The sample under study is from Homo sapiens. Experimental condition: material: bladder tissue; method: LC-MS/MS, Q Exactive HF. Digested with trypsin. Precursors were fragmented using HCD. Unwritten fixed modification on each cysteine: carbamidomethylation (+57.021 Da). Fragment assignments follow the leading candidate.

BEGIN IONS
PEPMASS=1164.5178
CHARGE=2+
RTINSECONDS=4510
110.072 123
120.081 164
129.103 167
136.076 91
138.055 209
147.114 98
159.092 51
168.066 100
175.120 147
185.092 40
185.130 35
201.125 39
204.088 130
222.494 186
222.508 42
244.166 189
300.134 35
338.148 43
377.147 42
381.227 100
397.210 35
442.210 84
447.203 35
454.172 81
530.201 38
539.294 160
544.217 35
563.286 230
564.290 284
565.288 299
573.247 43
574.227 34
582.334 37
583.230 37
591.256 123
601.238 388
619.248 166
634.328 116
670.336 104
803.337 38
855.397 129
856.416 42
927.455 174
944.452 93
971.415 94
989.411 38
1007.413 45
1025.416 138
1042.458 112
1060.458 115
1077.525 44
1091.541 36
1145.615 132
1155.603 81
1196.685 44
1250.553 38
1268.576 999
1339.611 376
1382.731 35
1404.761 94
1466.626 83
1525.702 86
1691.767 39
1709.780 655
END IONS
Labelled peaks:
| m/z | ion |
|---|---|
| 147.114 | y1 +K |
| 244.166 | y2 +P |
| 381.227 | y3 +H |
| 539.294 | y5 +GT |
| 670.336 | y6 +M |
| 856.416 | y7 +W |
| 927.455 | y8 +A |
| 1268.576 | y11 +PED |
| 1339.611 | y12 +A |
| 1525.702 | y13 +W |
| 1709.780 | y15 +PS |
| 855.397 | y15 2+ |
| 377.147 | b4 |
| 619.248 | b8 |
| 803.337 | b10 +PS |
| 989.411 | b11 +W |
| 1060.458 | b12 +A |
| 129.103 | y1-H2O |
| 1250.553 | y11-H2O |
| 1691.767 | y15-H2O |
| 530.201 | b7-H2O |
| 601.238 | b8-H2O |
| 971.415 | b11-H2O |
| 591.256 | a8 |
| 185.092 | internal PS |
| 442.210 | internal APSW |
| 110.072 | immonium H |
| 120.081 | immonium F |
| 159.092 | immonium W |
Ranking:
#1 GFGDGGGAPSWAPEDAWMGTHPK (90%)
PTMs: none; Molecular formula: C104H142N28O32S; Theoretical neutral mass: 2327.0066 Da; Mass error: +6.2 ppm; Species: Homo sapiens; Neutral mass: 2327.021 Da; Residues whose order the peaks leave open: G1-D4, G5-A8, P9-S10, P13-D15, G19-T20